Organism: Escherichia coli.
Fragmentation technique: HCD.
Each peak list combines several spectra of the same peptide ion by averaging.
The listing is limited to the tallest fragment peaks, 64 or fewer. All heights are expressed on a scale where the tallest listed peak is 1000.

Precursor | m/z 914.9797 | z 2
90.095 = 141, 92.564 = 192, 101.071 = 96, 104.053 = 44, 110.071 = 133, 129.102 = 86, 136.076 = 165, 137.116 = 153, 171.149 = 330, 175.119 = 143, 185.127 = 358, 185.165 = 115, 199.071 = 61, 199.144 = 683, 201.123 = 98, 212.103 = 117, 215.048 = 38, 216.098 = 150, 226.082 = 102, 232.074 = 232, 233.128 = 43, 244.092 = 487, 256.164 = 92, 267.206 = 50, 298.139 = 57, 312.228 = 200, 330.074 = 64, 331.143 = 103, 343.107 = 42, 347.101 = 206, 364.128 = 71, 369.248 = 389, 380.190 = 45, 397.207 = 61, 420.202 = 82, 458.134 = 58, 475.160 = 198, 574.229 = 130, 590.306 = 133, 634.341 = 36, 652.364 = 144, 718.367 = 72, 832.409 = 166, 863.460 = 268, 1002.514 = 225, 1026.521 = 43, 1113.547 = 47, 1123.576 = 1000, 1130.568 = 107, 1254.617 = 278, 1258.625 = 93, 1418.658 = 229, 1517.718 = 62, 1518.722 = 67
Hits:
* VVIVGCGAQGLNQGLNMR, 99%
Modifications: none | Share of listed intensity explained: 39% | Protein match: Ketol-acid reductoisomerase (NADP(+)) (ilvC, P05793) | Protein's organism: Escherichia coli | Order not shown by the fragments: G5-C6, G7-A8, G10-L11, G14-L15, N16-M17
Labelled peaks:
imm Q	101.071
imm M	104.053
a2	171.149
y1	175.119
b2	199.144
internal CGA	232.074
b3	312.228
internal VIVG	369.248
y3	420.202
y5	590.306
y6	718.367
y7	832.409
y9	1002.514
y10-NH3	1113.547
y10	1130.568
y12	1258.625
y14	1418.658
y15	1517.718
y15 M+1	1518.722